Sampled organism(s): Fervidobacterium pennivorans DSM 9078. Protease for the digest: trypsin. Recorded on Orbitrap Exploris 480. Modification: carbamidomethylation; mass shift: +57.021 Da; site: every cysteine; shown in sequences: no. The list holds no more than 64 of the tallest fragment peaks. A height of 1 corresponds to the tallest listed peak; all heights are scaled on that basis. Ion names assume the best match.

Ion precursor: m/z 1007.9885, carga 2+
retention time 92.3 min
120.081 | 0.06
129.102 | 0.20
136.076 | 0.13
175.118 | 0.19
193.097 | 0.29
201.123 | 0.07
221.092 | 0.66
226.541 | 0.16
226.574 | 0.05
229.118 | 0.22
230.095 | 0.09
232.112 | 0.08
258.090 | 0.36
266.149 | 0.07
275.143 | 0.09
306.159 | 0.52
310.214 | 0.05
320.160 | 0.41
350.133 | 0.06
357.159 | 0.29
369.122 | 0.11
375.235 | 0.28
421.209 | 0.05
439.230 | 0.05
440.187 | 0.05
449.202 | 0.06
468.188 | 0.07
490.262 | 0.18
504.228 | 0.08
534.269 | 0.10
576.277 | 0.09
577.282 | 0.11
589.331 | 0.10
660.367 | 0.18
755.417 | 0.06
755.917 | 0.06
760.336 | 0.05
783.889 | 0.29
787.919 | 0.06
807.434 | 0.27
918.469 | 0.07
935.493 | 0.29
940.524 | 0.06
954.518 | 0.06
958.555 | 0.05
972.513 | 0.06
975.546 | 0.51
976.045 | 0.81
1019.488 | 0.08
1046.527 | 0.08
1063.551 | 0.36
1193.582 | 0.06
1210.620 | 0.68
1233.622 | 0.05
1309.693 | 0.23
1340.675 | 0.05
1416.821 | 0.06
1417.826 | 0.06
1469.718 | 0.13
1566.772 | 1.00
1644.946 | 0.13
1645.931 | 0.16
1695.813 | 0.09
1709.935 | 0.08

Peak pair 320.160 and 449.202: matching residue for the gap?
The gap equals 129.042 and corresponds to glutamate (E), which has a residue mass of 129.043.

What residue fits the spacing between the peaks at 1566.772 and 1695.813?
The interval measures 129.041 and matches glutamate (E), residue mass 129.043.

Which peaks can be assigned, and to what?
120.08 = imm. F; 136.08 = imm. Y; 175.12 = y1; 193.10 = a2; 201.12 = internal SI; 221.09 = b2; 229.12 = internal VE; 230.10 = internal PC-CO; 258.09 = internal PC; 320.16 = b3; 357.16 = internal PCV; 375.24 = y3; 421.21 = a4; 449.20 = b4; 490.26 = y4; 504.23 = internal PCVF; 589.33 = y5; 660.37 = y6; 783.89 = y13(2+); 807.43 = y7; 918.47 = y8-NH3; 935.49 = y8; 1046.53 = y9-NH3; 1063.55 = y9; 1210.62 = y10; 1309.69 = y11; 1469.72 = y12; 1566.77 = y13; 1695.81 = y14

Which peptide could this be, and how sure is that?
* GYVEPCVFQQFAVDSIR, 99%